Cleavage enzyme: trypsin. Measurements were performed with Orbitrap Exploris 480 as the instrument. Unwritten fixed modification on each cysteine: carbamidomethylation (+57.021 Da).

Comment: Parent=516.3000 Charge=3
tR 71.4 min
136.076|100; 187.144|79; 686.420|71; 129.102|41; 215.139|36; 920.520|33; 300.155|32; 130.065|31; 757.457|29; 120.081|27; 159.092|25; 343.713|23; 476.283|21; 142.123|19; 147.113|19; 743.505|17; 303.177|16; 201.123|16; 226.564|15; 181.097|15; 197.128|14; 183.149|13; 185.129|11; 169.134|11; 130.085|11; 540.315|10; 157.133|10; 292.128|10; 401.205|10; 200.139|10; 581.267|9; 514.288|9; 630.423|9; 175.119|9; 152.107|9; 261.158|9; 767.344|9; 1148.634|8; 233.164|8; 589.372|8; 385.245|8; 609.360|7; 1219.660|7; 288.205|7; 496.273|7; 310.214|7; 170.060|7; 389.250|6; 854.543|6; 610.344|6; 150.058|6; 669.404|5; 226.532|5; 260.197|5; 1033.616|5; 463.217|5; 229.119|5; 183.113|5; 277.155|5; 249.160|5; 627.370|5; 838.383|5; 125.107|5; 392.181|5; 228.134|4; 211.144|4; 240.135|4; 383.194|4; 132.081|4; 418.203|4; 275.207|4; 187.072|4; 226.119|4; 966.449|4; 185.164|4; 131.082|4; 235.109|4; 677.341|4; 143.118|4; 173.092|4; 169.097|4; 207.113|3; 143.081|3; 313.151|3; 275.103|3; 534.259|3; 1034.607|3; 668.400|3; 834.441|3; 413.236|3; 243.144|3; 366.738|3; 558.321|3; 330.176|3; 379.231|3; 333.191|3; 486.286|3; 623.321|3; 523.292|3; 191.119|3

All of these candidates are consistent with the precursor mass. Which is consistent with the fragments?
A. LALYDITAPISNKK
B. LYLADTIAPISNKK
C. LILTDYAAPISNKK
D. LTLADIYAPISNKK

Choice D (LTLADIYAPISNKK). b and y ions with a match: 10 for A, 11 for B, 10 for C and 17 for D.

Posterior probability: 99%
Peaks accounted for: 129.10 is y1-18, 130.09 is y1-17, 136.08 is imm Y, 147.11 is y1, 157.13 is internal LA-28, 169.10 is internal AP, 183.11 is internal IS-18, 183.15 is internal PI-28, 185.13 is internal LA, 187.07 is internal AD, 187.14 is a2, 197.13 is b2-18, 201.12 is internal IS, 207.11 is internal YA-28, 211.14 is internal PI, 215.14 is b2, 229.12 is internal DI, 235.11 is internal YA, 243.14 is internal NK, 249.16 is internal IY-28, 275.21 is y2, 277.16 is internal IY, 300.16 is internal LAD, 310.21 is b3-18, 330.18 is internal SNK, 343.71 is y6^2, 379.23 is y7^2, 389.25 is y3, 392.18 is internal DIY, 401.21 is internal TLAD, 463.22 is internal ADIY, 476.28 is y4, 496.27 is b5-18, 514.29 is b5, 540.32 is internal PISNK, 589.37 is y5, 609.36 is b6-18, 610.34 is y11^2, 627.37 is b6, 686.42 is y6, 757.46 is y7, 920.52 is y8, 1033.62 is y9, 1148.63 is y10, 1219.66 is y11